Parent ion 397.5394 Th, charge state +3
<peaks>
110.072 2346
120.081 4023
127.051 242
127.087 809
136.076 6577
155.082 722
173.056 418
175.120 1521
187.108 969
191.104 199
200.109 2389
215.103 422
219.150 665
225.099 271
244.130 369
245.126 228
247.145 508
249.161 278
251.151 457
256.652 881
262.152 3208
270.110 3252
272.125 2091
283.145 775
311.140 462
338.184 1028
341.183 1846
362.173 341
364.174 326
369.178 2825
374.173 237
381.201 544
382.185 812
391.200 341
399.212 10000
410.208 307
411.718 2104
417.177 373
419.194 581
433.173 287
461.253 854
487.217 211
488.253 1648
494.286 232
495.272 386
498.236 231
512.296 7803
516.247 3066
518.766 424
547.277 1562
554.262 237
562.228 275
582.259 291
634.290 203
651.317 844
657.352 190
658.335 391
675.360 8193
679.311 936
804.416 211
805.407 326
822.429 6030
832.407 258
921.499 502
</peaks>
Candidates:
* MDIFTAIHSR | 0.90
Error: +4.2 ppm | Explained intensity: 41% | Cleavages seen: 4 of 9 | Protein match: Nitroreductase family protein (DVU_2422, Q729C9) | Residues: 1-10 | Taxon: Nitratidesulfovibrio vulgaris
Peaks accounted for: y3 399.212 | y4 512.296 | immonium F 120.081 | y2 262.152 | y3²⁺ 200.109 | immonium H 110.072 | y1 175.120 | internal IHS 338.184 | b6 679.311 | y4²⁺ 256.652 | a6 651.317 | y3-NH3 382.185 | y3-H2O 381.201 | y4-NH3 495.272 | y4-H2O 494.286 | y2-NH3 245.126 | y3-H2O²⁺ 191.104

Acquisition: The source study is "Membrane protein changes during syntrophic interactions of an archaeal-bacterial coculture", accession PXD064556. Organisms in this study: Nitratidesulfovibrio vulgaris str. Hildenborough and Methanococcus maripaludis S2. Experimental condition: material: whole cells; medium: CCMA medium, anaerobic, 37 °C; time: stationary phase. The protein sample was treated with trypsin for digestion. MS2 spectra: HCD, acquired on Orbitrap Exploris 480.